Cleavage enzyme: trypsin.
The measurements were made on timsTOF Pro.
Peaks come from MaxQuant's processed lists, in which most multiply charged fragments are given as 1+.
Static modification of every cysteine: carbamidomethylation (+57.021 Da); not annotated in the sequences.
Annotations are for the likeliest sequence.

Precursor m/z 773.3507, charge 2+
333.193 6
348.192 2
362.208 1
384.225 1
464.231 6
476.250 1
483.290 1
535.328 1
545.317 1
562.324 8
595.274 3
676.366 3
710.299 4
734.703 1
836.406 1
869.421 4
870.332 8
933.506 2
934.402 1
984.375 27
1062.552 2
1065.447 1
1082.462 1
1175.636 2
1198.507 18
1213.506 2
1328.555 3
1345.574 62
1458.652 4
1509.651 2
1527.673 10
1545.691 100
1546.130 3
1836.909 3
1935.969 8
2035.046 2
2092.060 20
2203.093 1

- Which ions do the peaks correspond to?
  y2	333.193
y3	464.231
y4	595.274
y5	710.299
y6	870.332
y7	984.375
y8	1198.507
y9	1345.574
y10	1458.652
b3	348.192
b4	562.324
b5	676.366
b8	1082.462
b9	1213.506
y9-17	1328.555
b7-17	934.402
b8-17	1065.447
prec	1545.691
internal FK[hydroxyisobutyryl]	362.208
internal FK[hydroxyisobutyryl]N	476.250

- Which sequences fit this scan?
  * SLFK[hydroxyisobutyryl]NCDMMWK (0.90)

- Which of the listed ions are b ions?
  b3, b4, b5, b8 and b9.